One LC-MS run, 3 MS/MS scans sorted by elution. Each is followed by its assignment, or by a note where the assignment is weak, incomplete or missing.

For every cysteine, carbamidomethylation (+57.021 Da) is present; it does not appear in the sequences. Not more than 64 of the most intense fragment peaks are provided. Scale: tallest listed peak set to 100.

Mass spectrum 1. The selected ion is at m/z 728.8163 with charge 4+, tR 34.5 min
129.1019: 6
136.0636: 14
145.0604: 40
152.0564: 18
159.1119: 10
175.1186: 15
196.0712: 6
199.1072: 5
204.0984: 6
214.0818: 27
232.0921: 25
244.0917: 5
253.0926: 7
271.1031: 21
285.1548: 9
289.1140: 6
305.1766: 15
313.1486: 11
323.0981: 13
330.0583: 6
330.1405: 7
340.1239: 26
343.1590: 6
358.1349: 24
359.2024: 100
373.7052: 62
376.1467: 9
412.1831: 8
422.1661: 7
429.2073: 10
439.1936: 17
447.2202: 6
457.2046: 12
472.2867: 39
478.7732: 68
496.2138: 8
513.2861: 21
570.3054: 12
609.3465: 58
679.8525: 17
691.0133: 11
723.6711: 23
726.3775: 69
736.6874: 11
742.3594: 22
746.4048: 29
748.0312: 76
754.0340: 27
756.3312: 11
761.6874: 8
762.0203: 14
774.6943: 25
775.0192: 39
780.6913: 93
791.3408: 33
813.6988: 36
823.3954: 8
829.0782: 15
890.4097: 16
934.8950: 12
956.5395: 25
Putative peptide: SGSGSVGNGSSRYS[+79.9663]PSQNS[+79.9663]PIHHIPSR
Estimated probability: 65%
Other contenders: SGSGSVGNGSS[+79.9663]RYSPSQNS[+79.9663]PIHHIPSR, probability 15%; SGSGSVGNGS[+79.9663]SRYSPSQNS[+79.9663]PIHHIPSR, probability 15%
Too few site-determining ions to place the modification firmly.
Species: Homo sapiens
Observed mass: 2911.236 Da
What each peak is, taking the likeliest candidate: 175.1186: y1, 359.2024: y3, 472.2867: y4, 609.3465: y5, 305.1766: y5^2, 746.4048: y6, 373.7052: y6^2, 956.5395: y8, 478.7732: y8^2, 756.3312: y19^3, 145.0604: b2, 232.0921: b3, 289.1140: b4, 376.1467: b5, 513.2861: y9-98^2, 570.3054: y10-98^2, 726.3775: y13-98^2, 214.0818: b3-18, 271.1031: b4-18, 358.1349: b5-18, 457.2046: b6-18, 204.0984: a3, 313.1486: internal PSQ, 330.1405: internal SQN

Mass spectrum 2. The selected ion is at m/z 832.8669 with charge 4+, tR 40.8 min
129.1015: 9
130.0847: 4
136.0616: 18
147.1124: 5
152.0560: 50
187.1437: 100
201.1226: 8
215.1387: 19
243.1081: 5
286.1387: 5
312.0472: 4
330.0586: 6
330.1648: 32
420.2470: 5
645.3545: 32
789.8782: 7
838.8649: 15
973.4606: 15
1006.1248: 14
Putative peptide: TIDLGAAAHYTGDKAS[+79.9663]PDQNASTHT[+79.9663]PQSSVK
Estimated probability: 30%
Other contenders: TIDLGAAAHYTGDKAS[+79.9663]PDQNAS[+79.9663]THTPQSSVK, probability 10%; TIDLGAAAHYTGDKAS[+79.9663]PDQNAST[+79.9663]HTPQSSVK, probability 5%
Too few site-determining ions to place the modification firmly.
Observed mass: 3327.438 Da
What each peak is, taking the likeliest candidate: 147.1124: y1, 420.2470: y4, 645.3545: y6, 838.8649: y15^2, 215.1387: b2, 330.1648: b3, 129.1015: y1-18, 130.0847: y1-17, 789.8782: y15-98^2, 187.1437: a2, 243.1081: internal QN, 286.1387: internal DLG

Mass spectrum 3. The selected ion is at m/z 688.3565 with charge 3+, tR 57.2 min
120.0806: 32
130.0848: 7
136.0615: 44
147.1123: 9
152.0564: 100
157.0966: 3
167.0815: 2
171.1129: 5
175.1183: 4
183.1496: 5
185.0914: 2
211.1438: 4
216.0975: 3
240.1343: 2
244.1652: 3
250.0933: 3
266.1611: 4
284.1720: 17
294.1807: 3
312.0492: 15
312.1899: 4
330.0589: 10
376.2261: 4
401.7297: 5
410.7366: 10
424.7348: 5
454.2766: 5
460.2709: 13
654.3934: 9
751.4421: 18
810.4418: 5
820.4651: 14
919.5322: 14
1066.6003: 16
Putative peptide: TPLSTGGTLAFVS[+79.9663]PSLAVHK
Estimated probability: 90%
PTMs: phosphorylation on S13
Formula: C90H148N23O30P
Share of listed intensity explained: 52%
Species: Homo sapiens
Observed mass: 2062.048 Da
What each peak is: 147.1123: y1, 284.1720: y2, 454.2766: y4, 654.3934: y6, 751.4421: y7, 376.2261: y7^2, 312.1899: b3, 130.0848: y1-17, 266.1611: y2-18, 820.4651: y8-98, 410.7366: y8-98^2, 919.5322: y9-98, 460.2709: y9-98^2, 1066.6003: y10-98, 294.1807: b3-18, 810.4418: b9-18, 171.1129: a2, 157.0966: internal PS-28, 167.0815: internal PS-18, 183.1496: internal PL-28, 185.0914: internal PS, 211.1438: internal PL, 216.0975: internal TGG, 120.0806: imm(F)

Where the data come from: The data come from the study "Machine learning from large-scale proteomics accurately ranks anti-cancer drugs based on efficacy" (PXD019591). Sample: Homo sapiens. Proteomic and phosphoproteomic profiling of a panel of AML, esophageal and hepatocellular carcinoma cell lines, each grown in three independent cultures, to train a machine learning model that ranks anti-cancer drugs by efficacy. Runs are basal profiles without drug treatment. Sample conditions: material: cancer cell line. enzyme=trypsin. The instrument was Q Exactive Plus.